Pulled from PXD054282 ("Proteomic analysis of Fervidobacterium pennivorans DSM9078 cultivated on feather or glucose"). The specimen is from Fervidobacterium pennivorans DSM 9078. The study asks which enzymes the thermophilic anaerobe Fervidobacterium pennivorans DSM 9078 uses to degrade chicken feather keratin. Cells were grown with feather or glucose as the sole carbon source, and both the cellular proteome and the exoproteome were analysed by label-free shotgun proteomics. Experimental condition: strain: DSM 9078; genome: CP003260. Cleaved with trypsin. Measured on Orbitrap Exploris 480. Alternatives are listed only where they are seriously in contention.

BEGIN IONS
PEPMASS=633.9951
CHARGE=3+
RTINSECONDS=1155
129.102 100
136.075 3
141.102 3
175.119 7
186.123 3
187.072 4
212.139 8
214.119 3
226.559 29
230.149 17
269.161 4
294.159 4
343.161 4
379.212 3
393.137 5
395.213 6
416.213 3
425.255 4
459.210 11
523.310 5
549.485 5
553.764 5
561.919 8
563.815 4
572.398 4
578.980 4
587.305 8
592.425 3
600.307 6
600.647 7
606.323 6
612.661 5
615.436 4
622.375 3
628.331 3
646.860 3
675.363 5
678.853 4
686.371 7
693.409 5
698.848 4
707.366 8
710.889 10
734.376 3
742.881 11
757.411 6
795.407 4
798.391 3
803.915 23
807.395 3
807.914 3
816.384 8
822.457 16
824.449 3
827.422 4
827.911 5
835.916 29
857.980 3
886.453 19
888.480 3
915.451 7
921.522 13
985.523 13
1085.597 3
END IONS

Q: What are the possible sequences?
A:
1. TKGEAGTGNVVEAVKHM(ox)R (99%)

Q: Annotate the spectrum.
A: 175.12 (y1) | 212.14 (b2-18) | 230.15 (b2) | 269.16 (b3-18) | 294.16 (y4(2+)) | 343.16 (b8-17(2+)) | 379.21 (y6(2+)) | 395.21 (y3-64) | 416.21 (b4) | 459.21 (y3) | 523.31 (y4-64) | 587.31 (y4) | 600.31 (y17(3+)) | 600.65 (y17(3+) isotope) | 612.66 (p-64(3+)) | 622.38 (y5-64) | 628.33 (y11(2+)) | 675.36 (y13-64(2+)) | 678.85 (y12(2+)) | 686.37 (y5) | 693.41 (y6-64) | 698.85 (y13-17(2+)) | 707.37 (y13(2+)) | 710.89 (y14-64(2+)) | 734.38 (y14-17(2+)) | 742.88 (y14(2+)) | 757.41 (y6) | 798.39 (y15-18(2+)) | 803.92 (y16-64(2+)) | 807.40 (y15(2+)) | 816.38 (b9) | 822.46 (y7-64) | 835.92 (y16(2+)) | 886.45 (y7) | 915.45 (b10) | 921.52 (y8-64) | 985.52 (y8)